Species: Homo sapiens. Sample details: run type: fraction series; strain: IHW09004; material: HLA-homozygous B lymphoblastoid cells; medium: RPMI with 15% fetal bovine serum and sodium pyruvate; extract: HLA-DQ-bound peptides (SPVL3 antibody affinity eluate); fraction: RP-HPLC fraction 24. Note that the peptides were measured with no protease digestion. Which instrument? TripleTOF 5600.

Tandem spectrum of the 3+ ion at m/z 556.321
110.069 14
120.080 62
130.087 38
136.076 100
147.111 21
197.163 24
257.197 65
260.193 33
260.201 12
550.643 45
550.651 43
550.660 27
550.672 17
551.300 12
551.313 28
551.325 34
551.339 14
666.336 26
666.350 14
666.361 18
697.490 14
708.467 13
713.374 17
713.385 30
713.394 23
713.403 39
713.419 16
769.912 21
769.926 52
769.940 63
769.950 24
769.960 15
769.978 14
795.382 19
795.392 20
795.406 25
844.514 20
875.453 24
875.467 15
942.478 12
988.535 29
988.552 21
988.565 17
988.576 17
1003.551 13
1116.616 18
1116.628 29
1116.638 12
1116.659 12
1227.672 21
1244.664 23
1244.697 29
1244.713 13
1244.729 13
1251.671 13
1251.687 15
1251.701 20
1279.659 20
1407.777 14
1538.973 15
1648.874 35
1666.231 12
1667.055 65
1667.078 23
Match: KLLRTLFEDAGYLK (almost certain, 99%)
Modifications: none; Molecular formula: C78H127N19O21; Intensity explained: 33%; Backbone bonds with an ion: 9 of 13; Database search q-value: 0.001; Protein: N-acetylglucosamine-1-phosphotransferase subunit gamma (GNPTG, Q9UJJ9); Position in protein: 207-220; Taxon: Homo sapiens; Neutral mass: 1665.941 Da
Explained peaks:
147.111 y1
260.193 y2
551.313 y5
666.350 y6
795.392 y7
942.478 y8
713.394 y12++
769.926 y13++
1116.638 b9
1244.697 b11
1407.777 b12
130.087 y1-NH3
708.467 b6-NH3
1227.672 b11-NH3
550.643 p-NH3+++
120.080 imm F
136.076 imm Y